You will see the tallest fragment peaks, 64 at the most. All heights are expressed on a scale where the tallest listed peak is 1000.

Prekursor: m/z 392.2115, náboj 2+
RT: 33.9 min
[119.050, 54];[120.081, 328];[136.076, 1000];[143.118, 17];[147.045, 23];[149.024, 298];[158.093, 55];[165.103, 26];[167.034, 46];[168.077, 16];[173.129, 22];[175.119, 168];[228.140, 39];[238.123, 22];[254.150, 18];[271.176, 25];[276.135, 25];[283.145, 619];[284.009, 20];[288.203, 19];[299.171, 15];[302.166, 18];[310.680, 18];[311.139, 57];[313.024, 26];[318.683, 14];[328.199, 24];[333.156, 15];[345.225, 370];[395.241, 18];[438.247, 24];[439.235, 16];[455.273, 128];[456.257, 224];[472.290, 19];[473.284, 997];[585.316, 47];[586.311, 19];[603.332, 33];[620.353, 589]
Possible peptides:
#1 YFQGIR, 99%
Chemical formula: C37H54N10O9 | Theoretical neutral mass: 782.4075 Da | Precursor error: +1.2 ppm | Share of listed intensity explained: 85% | From protein: Interferon omega-1 (IFNW1, P05000) | Residues: 146-151 | Protein's organism: Homo sapiens | Stretches of unproven order: none
Explained peaks: y1 at 175.119, y2 at 288.203, y3 at 345.225, y4 at 473.284, y5 at 620.353, y5++ at 310.680, b2 at 311.139, y1-NH3 at 158.093, y2-NH3 at 271.176, y3-NH3 at 328.199, y4-H2O at 455.273, y4-NH3 at 456.257, y5-NH3++ at 302.166, a2 at 283.145, internal-FQ at 276.135, internal-QGI at 299.171, internal-FQG at 333.156, F immonium at 120.081, Y immonium at 136.076

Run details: The sample originates from Homo sapiens. The sample was digested using trypsin. Fragmented by HCD.